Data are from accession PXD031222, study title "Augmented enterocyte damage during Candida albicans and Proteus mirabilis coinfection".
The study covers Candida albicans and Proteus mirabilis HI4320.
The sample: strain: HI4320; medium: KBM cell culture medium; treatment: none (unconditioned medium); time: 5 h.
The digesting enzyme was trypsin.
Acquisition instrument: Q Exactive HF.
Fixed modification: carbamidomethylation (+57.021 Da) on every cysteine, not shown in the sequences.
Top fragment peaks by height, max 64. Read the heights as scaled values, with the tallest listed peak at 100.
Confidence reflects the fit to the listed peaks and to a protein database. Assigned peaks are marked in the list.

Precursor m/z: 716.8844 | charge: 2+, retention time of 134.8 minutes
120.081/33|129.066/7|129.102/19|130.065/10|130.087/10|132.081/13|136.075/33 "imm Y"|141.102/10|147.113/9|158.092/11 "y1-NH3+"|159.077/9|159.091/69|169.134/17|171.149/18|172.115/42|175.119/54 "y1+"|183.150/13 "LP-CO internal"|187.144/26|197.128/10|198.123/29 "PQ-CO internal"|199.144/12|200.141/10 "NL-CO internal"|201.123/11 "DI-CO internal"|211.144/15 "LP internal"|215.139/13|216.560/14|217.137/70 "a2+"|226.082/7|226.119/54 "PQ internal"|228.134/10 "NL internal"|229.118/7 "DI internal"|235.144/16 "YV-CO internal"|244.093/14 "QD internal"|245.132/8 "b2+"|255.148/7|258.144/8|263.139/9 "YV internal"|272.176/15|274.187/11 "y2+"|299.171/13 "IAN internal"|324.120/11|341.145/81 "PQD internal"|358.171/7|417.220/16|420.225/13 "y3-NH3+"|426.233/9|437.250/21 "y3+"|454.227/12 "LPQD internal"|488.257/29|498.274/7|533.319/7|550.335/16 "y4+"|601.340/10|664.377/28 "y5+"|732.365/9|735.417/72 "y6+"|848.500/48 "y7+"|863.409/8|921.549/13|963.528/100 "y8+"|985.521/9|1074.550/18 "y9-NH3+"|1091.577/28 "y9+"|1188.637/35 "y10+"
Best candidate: MLPQDIANLYVR (firm)
Theoretical neutral mass: 1431.7544 Da
Mass error: -0.1 ppm
Cleavages seen: 10 of 11
Stretches of unproven order: M1-L2